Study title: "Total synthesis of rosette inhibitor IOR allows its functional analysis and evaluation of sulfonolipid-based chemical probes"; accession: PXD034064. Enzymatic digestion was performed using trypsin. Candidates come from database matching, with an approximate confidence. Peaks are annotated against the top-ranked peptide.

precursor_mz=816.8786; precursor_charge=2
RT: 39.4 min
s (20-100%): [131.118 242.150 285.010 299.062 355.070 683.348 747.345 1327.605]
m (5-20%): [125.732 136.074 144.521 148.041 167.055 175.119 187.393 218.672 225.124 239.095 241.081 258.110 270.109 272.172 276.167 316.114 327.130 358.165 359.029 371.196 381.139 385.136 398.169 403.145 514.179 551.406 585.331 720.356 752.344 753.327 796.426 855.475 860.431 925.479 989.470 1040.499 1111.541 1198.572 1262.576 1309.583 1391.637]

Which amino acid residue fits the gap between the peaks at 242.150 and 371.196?
Observed difference: 129.046. Matching residue: glutamate (E). Residue mass: 129.043.

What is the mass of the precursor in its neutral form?
Subtract 1.00728 from the m/z and multiply the result by 2: 1631.743 Da.

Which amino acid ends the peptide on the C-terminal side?
Arginine [R].

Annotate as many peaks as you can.
175.119 is y1 +R, 272.172 is y2 +P, 747.345 is y7, 860.431 is y8 +I, 989.470 is y9 +E, 1262.576 is y12 +SAD, 1391.637 is y13 +E, 242.150 is b2 +IQ, 371.196 is b3 +E, 683.348 is y7-CH4SO, 925.479 is y9-CH4SO, 1040.499 is y10-CH4SO, 1111.541 is y11-CH4SO, 1198.572 is y12-CH4SO, 225.124 is b2-NH3, 316.114 is int. ADE, 403.145 is int. ESAD

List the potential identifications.
IQESADEIPSGSM(ox)PR (99%)

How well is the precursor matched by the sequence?
A theoretical m/z of 816.8803 puts the error at -2.1 ppm.

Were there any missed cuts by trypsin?
Missed cleavages: none.

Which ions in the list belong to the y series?
y1, y2, y7, y8, y9, y12 and y13.